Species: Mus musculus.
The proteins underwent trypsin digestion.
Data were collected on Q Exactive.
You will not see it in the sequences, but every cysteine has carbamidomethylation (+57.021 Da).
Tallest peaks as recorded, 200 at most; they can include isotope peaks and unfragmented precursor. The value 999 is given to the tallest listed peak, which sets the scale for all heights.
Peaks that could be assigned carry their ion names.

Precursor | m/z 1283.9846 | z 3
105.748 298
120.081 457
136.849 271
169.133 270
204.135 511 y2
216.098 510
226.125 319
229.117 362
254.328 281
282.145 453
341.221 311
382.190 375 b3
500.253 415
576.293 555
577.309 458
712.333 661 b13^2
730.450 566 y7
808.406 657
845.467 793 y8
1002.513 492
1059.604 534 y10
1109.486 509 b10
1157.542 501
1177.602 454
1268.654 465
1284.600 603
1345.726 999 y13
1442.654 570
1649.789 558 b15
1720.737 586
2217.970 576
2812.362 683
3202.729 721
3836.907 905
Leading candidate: MIHTPDADLDVTNILQADEPTTLATNTLDLNSVLGK, 90%
Monoisotopic mass: 3848.9354 Da | Precursor error: -0.9 ppm | Protein's organism: Mus musculus | Precursor neutral mass: 3848.932 Da | Stretches of unproven order: M1-H3, T4-D10, V11-N13, Q16-L23, A24-N26, T27-L28, L30-L34, G35-K36